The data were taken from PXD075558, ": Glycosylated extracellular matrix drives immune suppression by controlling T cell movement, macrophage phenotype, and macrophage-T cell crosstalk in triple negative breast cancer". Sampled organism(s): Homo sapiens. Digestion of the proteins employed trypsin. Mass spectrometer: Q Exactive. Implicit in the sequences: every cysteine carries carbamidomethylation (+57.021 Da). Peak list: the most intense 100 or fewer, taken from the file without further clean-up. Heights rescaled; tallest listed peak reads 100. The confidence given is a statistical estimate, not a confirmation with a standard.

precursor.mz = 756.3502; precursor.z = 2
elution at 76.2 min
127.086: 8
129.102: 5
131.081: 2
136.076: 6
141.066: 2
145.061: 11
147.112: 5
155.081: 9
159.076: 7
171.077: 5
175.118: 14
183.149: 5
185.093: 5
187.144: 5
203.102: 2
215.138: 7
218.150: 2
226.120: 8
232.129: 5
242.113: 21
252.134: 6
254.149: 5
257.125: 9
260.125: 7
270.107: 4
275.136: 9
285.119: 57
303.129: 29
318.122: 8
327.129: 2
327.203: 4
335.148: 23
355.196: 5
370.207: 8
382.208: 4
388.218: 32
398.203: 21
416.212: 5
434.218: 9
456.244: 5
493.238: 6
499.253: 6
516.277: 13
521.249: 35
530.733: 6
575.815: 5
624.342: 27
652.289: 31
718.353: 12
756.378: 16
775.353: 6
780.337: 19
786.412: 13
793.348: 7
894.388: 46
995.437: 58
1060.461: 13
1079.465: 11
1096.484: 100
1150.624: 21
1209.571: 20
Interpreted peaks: 175.118 y1 +R, 335.148 y2 +C, 434.218 y3 +V, 521.249 y4 +S, 652.289 y5 +M, 780.337 y6 +Q, 894.388 y7 +N, 995.437 y8 +T, 1096.484 y9 +T, 1209.571 y10 +L, 145.061 b1 +[+43.0058]-T, 303.129 b3 +GT, 416.212 b4 +L, 318.122 y2-NH3, 1079.465 y9-NH3, 285.119 b3-H2O, 398.203 b4-H2O, 499.253 b5-H2O, 1060.461 b10-H2O, 275.136 a3, 388.218 a4, 131.081 int GT-CO, 141.066 int GT-H2O, 159.076 int GT, 185.093 int TT-H2O, 187.144 int TL-CO, 203.102 int TT, 215.138 int TL
Call: [+43.0058]-TGTLTTNQMSVCR
How sure: 60%
Neutral mass: 1510.686 Da